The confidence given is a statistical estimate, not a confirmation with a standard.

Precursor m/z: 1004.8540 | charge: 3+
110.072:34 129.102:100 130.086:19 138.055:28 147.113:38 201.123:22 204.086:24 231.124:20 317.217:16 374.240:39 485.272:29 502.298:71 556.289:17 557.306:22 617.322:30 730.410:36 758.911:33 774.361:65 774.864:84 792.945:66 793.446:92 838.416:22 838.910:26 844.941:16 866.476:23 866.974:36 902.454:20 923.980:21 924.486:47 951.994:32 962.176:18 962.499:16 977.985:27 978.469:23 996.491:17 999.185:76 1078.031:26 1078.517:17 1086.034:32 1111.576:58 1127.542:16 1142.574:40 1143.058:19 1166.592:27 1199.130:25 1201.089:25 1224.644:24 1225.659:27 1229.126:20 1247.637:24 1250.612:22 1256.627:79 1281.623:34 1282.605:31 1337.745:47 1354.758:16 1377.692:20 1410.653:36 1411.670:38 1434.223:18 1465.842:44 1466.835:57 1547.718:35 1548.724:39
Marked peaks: y1 147.113; y3 317.217; y4 374.240; y5 502.298; y6 617.322; y7 730.410; y10 1166.592; y11 1281.623; y12 1410.653; y13 1547.718; y13²⁺ 774.361; y14²⁺ 838.416; b5 557.306; b10 1111.576; b10²⁺ 556.289; b11 1224.644; b12 1337.745; b13 1465.842; b15²⁺ 866.476; b16²⁺ 923.980; y1-H2O 129.102; y1-NH3 130.086; y5-NH3 485.272; b14-H2O²⁺ 792.945; b14-NH3²⁺ 793.446; b21-NH3²⁺ 1247.637; a2 201.123; precursor-NH3³⁺ 999.185; H immonium 110.072; y13²⁺ 13C 774.864; y14²⁺ 13C 838.910; b15²⁺ 13C 866.974; b16²⁺ 13C 924.486; b13 13C 1466.835; y13 13C 1548.724
Possible identities:
1. EVATRPLTQDLLKHEDC[Carbamidomethyl]YILDQGGLK: almost certain
Modifications: carbamidomethylation on C17
Molecular formula: C131H214N36O43S
Mass error: +0.5 ppm
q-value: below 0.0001
Protein match: Villin-1 (Vil1, Q62468)
Protein positions: 269-294
Observed mass: 3011.540 Da
Order not fixed by the main ion series: E1-R5, P6-D10, C17-I19, G24-L25

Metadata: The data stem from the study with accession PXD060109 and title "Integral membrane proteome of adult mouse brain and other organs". The origin of the sample is Mus musculus. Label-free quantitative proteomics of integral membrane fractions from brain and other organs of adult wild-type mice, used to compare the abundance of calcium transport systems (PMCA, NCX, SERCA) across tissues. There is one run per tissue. Conditions of this sample: genotype: wild type; material: kidney; extract: integral membrane fraction (carbonate-extracted); time: adult. The protein sample was treated with trypsin for digestion.